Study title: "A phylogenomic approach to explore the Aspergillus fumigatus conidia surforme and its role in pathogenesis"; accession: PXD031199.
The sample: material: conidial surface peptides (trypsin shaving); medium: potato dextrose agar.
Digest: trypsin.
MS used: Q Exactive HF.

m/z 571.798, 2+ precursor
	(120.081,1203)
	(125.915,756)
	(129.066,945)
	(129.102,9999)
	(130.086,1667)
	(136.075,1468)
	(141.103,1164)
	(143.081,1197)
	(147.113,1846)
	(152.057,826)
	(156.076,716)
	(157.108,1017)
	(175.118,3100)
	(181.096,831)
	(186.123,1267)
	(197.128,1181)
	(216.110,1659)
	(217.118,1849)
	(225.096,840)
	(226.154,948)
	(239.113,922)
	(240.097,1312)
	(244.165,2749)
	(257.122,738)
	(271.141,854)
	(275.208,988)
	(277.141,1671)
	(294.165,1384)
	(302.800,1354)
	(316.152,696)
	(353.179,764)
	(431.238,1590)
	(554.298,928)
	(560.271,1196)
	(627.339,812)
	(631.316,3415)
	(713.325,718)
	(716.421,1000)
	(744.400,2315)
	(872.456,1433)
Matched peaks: 631.316 = y5; 175.118 = y1; 744.400 = y6; 431.238 = y3; 872.456 = y7; 143.081 = b2; 560.271 = y4; 157.108 = y1-H2O; 271.141 = b3
Peptide call: AAQQLAEQQR (confidence 99%)
PTMs: none
Calculated mass: 1141.5840 Da
Observed mass: 1141.581 Da
Peptide ends: one end was not made by the enzyme